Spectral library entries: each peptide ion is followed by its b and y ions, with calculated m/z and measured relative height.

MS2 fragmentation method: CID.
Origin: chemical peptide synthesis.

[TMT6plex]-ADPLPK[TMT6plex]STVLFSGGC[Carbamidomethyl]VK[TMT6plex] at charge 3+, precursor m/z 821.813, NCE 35
1024.603 1.00 <y15++>, 416.234 0.78 <b2>, 919.534 0.66 <y13++>, 684.419 0.36 <b9++>, 740.961 0.33 <b10++>, 836.450 0.27 <y6>, 983.518 0.27 <y7>, 376.276 0.24 <y1>, 635.375 0.21 <y3>, 749.418 0.21 <y5>,
858.011 0.20 <b12++>, 1096.602 0.20 <y8>, 626.371 0.15 <b4>, 1044.582 0.15 <b16++>, 915.032 0.12 <b14++>, 692.396 0.09 <y4>, 886.522 0.07 <b13++>, 301.207 0.06 <b1>, 995.048 0.06 <b15++>, 1195.671 0.06 <y9>,
475.344 0.05 <y2>, 584.361 0.05 <b7++>, 598.339 0.05 <y9++>, 540.845 0.04 <b6++>, 976.076 0.04 <y14++>, 1082.116 0.04 <y16++>, 1383.750 0.04 <y11>, 1296.718 0.03 <y10>, 648.863 0.02 <y10++>, 375.212 0.01 <y5++>,
418.729 0.01 <y6++>, 513.287 0.01 <b3>, 1480.914 0.01 <b10>

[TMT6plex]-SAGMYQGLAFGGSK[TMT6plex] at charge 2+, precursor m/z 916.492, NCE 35
724.419 1.00 <y5>, 795.456 0.99 <y6>, 577.351 0.84 <y4>, 965.562 0.84 <y8>, 867.423 0.78 <b6>, 1037.529 0.73 <b8>, 1108.566 0.73 <b9>, 1256.684 0.56 <y10>, 576.301 0.53 <b4>, 739.365 0.49 <b5>,
1255.634 0.45 <b10>, 1093.620 0.35 <y9>, 924.445 0.32 <b7>, 445.261 0.31 <b3>, 908.540 0.21 <y7>, 1444.746 0.21 <y12>, 1515.783 0.18 <y13>, 376.276 0.17 <y1>, 388.239 0.17 <b2>, 520.329 0.16 <y3>,
317.202 0.14 <b1>, 1312.656 0.14 <b11>, 1456.709 0.12 <b13>, 463.308 0.11 <y2>, 1387.724 0.11 <y11>, 1369.677 0.10 <b12>, 758.395 0.06 <y13++>, 722.876 0.04 <y12++>

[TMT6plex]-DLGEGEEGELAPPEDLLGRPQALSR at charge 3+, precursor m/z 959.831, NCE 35
1329.637 1.00 <b11>, 1267.148 0.85 <y24++>, 1145.516 0.63 <b9>, 830.409 0.54 <b6>, 671.383 0.52 <y6>, 1258.600 0.51 <b10>, 1117.574 0.46 <y21++>, 644.345 0.43 <b4>, 931.510 0.34 <y17++>, 613.354 0.31 <y11++>,
1767.812 0.28 <b15>, 1352.187 0.25 <b24++>, 866.989 0.24 <y16++>, 1024.542 0.24 <y19++>, 1104.055 0.24 <b19++>, 1110.674 0.22 <y10>, 345.197 0.21 <b1>, 1016.473 0.18 <b8>, 515.303 0.16 <b3>, 701.367 0.16 <b5>,
458.281 0.15 <b2>, 827.485 0.12 <y7>, 1252.129 0.09 <b22++>, 997.590 0.07 <y9>, 1089.063 0.07 <y20++>, 1225.701 0.07 <y11>, 1548.849 0.07 <y14>, 1652.785 0.07 <b14>, 442.757 0.06 <y8++>, 499.299 0.06 <y9++>,
1182.095 0.06 <y22++>, 446.272 0.04 <y4>, 574.331 0.04 <y5>, 677.875 0.04 <y12++>, 959.452 0.04 <b7>, 1152.581 0.04 <b20++>, 414.246 0.03 <y7++>, 555.841 0.03 <y10++>, 1308.671 0.03 <b23++>, 1426.690 0.03 <b12>,
1451.797 0.03 <y13>, 1619.886 0.03 <y15>, 375.235 0.01 <y3>

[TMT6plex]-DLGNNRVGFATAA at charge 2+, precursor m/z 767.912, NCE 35
687.870 1.00 <b11++>, 723.389 0.96 <b12++>, 1190.628 0.61 <y12>, 345.197 0.60 <b1>, 637.346 0.45 <b10++>, 1077.544 0.31 <y11>, 629.346 0.19 <b4>, 450.248 0.17 <b6++>, 458.281 0.15 <b2>, 601.828 0.15 <b9++>,
743.389 0.10 <b5>, 899.490 0.10 <b6>, 515.303 0.08 <b3>, 792.436 0.07 <y8>, 906.479 0.07 <y9>, 528.293 0.06 <b8++>, 1020.522 0.06 <y10>, 499.783 0.05 <b7++>, 510.765 0.05 <y10++>, 1273.685 0.05 <b10>,
998.558 0.04 <b7>, 1202.648 0.04 <b9>, 1055.579 0.03 <b8>, 537.267 0.02 <y6>, 636.335 0.02 <y7>

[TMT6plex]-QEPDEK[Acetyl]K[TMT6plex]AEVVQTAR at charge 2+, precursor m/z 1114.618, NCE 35
871.486 1.00 <y13++>, 765.446 0.86 <y11++>, 699.351 0.73 <b4>, 1529.885 0.52 <y11>, 828.394 0.39 <b5>, 1741.965 0.39 <y13>, 487.271 0.36 <b2>, 1027.562 0.27 <b14++>, 1400.842 0.27 <y10>, 673.399 0.25 <y6>,
873.479 0.22 <y8>, 358.229 0.18 <b1>, 700.925 0.18 <y10++>, 877.490 0.18 <b11++>, 778.422 0.17 <b9++>, 936.007 0.17 <y14++>, 1555.837 0.16 <b9>, 802.442 0.14 <y7>, 1230.737 0.13 <y9>, 1355.757 0.13 <b7>,
941.520 0.12 <b12++>, 992.044 0.09 <b13++>, 574.331 0.08 <y5>, 1426.794 0.08 <b8>, 998.499 0.07 <b6>, 1654.905 0.06 <b10>, 1753.974 0.06 <b11>, 1871.007 0.06 <y14>, 475.262 0.05 <y4>, 615.872 0.04 <y9++>,
584.324 0.03 <b3>, 713.901 0.03 <b8++>, 1644.912 0.03 <y12>, 1983.080 0.03 <b13>, 347.204 0.02 <y3>, 822.960 0.02 <y12++>, 1882.032 0.02 <b12>, 678.382 0.01 <b7++>

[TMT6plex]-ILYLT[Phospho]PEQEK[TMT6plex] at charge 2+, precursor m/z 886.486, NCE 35
859.472 1.00 <y5>, 619.402 0.13 <b3>, 732.486 0.11 <b4>, 456.338 0.10 <b2>, 343.254 0.09 <b1>, 376.276 0.08 <y1>, 633.377 0.08 <y3>, 1316.634 0.05 <y8>, 1153.570 0.04 <y7>, 505.318 0.03 <y2>,
658.820 0.03 <y8++>, 1139.595 0.03 <b7>, 1396.696 0.03 <b9>, 1429.718 0.03 <y9>, 762.419 0.02 <y4>, 1040.486 0.02 <y6>, 715.362 0.01 <y9++>, 1267.654 0.01 <b8>

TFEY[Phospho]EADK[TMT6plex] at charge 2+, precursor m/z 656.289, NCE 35
491.303 1.00 <y2>, 376.276 0.85 <y1>, 562.340 0.80 <y3>, 532.231 0.76 <y6++>, 691.382 0.66 <y4>, 934.412 0.49 <y5>, 621.196 0.46 <b4>, 936.302 0.45 <b7>, 750.238 0.28 <b5>, 605.765 0.24 <y7++>,
821.275 0.23 <b6>, 1063.455 0.21 <y6>, 378.166 0.17 <b3>, 249.123 0.15 <b2>, 346.195 0.01 <y4++>, 467.710 0.01 <y5++>

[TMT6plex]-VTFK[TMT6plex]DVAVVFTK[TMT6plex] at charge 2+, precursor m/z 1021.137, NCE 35
1049.640 1.00 <b5>, 992.634 0.95 <y7>, 1417.882 0.78 <b9>, 624.392 0.68 <y3>, 1318.813 0.60 <b8>, 857.021 0.51 <y11++>, 723.460 0.49 <y4>, 893.566 0.44 <y6>, 1713.035 0.35 <y11>, 1107.661 0.33 <y8>,
1219.745 0.33 <b7>, 934.613 0.31 <b4>, 1148.708 0.31 <b6>, 1564.950 0.31 <b10>, 477.323 0.29 <y2>, 376.276 0.26 <y1>, 709.445 0.26 <b9++>, 822.529 0.24 <y5>, 659.910 0.23 <b8++>, 806.497 0.20 <y10++>,
1665.998 0.20 <b11>, 732.963 0.19 <y9++>, 610.376 0.16 <b7++>, 1464.919 0.15 <y9>, 782.979 0.12 <b10++>, 430.286 0.08 <b2>, 1611.987 0.08 <y10>, 833.503 0.07 <b11++>, 329.239 0.06 <b1>, 577.355 0.04 <b3>,
554.334 0.01 <y8++>, 574.858 0.01 <b6++>

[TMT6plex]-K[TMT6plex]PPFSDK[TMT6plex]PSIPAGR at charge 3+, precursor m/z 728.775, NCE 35
527.832 1.00 <y8++>, 587.428 0.37 <b1>, 1130.661 0.31 <b6>, 799.449 0.30 <y13++>, 1015.634 0.24 <b5>, 697.399 0.22 <y7>, 565.834 0.12 <b6++>, 1005.603 0.10 <b13++>, 1054.657 0.10 <y8>, 744.463 0.08 <b7++>,
400.230 0.07 <y4>, 893.048 0.07 <b10++>, 836.505 0.06 <b9++>, 1597.890 0.05 <y13>, 585.346 0.04 <y9++>, 684.481 0.04 <b2>, 750.922 0.04 <y12++>, 600.346 0.03 <y6>, 628.862 0.03 <y10++>, 702.396 0.03 <y11++>,
464.805 0.02 <b4++>, 513.314 0.02 <y5>, 977.092 0.02 <b12++>, 294.218 0.01 <b1++>, 508.321 0.01 <b5++>, 928.602 0.01 <b4>, 1256.716 0.01 <y10>

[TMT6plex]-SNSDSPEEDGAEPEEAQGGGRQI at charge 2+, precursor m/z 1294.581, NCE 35
1398.661 1.00 <y14>, 1190.501 0.85 <b9>, 1141.560 0.53 <y11>, 633.304 0.51 <b4>, 1955.858 0.47 <y19>, 1447.602 0.38 <b12>, 1868.826 0.12 <y18>, 1229.034 0.11 <b22++>, 786.422 0.10 <y8>, 1802.740 0.10 <b15>,
915.464 0.08 <y9>, 946.432 0.08 <b7>, 1075.474 0.08 <b8>, 1513.688 0.08 <y15>, 720.336 0.07 <b5>, 1642.730 0.07 <y16>, 1673.698 0.07 <b14>, 1165.004 0.06 <b21++>, 1270.602 0.06 <y12>, 1318.560 0.06 <b11>,
587.326 0.04 <y6>, 1247.522 0.03 <b10>, 1873.777 0.03 <b16>, 431.245 0.02 <b2>, 1341.639 0.02 <y13>, 1771.773 0.02 <y17>, 715.385 0.01 <y7>

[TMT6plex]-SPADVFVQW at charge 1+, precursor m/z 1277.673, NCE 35
945.524 1.00 <b7>, 1073.583 0.90 <b8>, 846.456 0.73 <b6>, 600.319 0.69 <b4>, 699.387 0.46 <b5>, 961.478 0.17 <y8>, 485.292 0.03 <b3>, 414.255 0.01 <b2>

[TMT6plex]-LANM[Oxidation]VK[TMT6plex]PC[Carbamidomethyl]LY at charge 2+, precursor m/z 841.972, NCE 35
751.435 1.00 <b9++>, 566.352 0.96 <b6++>, 1131.696 0.65 <b6>, 694.893 0.58 <b8++>, 552.249 0.50 <y4>, 774.438 0.46 <b5>, 909.507 0.35 <y5>, 1340.690 0.33 <y9>, 343.254 0.29 <b1>, 670.849 0.29 <y9++>,
675.370 0.25 <b4>, 414.291 0.24 <b2>, 1269.653 0.24 <y8>, 528.334 0.21 <b3>, 635.330 0.16 <y8++>, 1008.575 0.15 <y6>, 614.878 0.13 <b7++>, 1155.610 0.11 <y7>, 578.309 0.08 <y7++>, 455.196 0.05 <y3>,
1228.749 0.04 <b7>, 1388.779 0.01 <b8>